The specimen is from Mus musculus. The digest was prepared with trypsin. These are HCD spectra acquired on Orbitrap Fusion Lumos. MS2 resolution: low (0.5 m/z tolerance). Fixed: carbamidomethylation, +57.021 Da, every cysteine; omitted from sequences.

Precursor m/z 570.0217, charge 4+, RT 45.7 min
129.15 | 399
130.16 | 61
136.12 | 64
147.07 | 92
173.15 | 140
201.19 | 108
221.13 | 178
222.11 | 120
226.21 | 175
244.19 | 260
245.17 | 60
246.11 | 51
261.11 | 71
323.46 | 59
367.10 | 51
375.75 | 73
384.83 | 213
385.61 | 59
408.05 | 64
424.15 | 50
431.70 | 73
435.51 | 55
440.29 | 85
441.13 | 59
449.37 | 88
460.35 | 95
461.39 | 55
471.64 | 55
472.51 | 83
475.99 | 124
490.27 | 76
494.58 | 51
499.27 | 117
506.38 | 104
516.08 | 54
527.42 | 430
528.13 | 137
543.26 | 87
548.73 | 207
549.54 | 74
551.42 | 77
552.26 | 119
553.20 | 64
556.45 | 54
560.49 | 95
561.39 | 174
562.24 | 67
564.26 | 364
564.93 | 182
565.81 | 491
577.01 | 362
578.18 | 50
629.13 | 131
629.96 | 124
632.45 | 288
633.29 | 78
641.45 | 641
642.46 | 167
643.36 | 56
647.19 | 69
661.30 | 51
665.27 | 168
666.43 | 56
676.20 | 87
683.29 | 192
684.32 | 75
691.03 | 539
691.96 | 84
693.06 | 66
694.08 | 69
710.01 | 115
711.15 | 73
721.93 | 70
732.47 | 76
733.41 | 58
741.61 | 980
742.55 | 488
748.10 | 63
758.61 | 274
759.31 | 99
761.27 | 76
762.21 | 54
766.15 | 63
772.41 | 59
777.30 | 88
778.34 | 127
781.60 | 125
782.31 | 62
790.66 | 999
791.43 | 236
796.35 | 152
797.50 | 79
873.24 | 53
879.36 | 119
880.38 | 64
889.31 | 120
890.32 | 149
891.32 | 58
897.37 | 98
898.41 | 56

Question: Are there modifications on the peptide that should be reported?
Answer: No modification to report.

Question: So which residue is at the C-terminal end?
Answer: K (lysine).

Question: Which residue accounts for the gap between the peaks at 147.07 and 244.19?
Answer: Between the peaks lies a gap of 97.12, matching proline (P), for which the residue mass is 97.05.

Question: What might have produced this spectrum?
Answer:
- GGGLHSSSLTVECSKTSESEPK	0.99

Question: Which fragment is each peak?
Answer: 129.15 [y1-H2O], 147.07 [y1], 226.21 [y2-H2O], 244.19 [y2], 449.37 [b10²⁺], 460.35 [y4], 565.81 [prec-H2O⁴⁺], 577.01 [y10²⁺], 641.45 [y11²⁺], 665.27 [b8-H2O or y18³⁺], 676.20 [y6], 683.29 [b8], 684.32 [b8 iso1], 691.03 [y12²⁺], 741.61 [y13²⁺], 759.31 [y7-H2O], 777.30 [y7], 778.34 [b9-H2O], 796.35 [b9], 797.50 [b9 iso1], 879.36 [b10-H2O], 880.38 [b10-H2O iso1], 897.37 [b10], 898.41 [b10 iso1]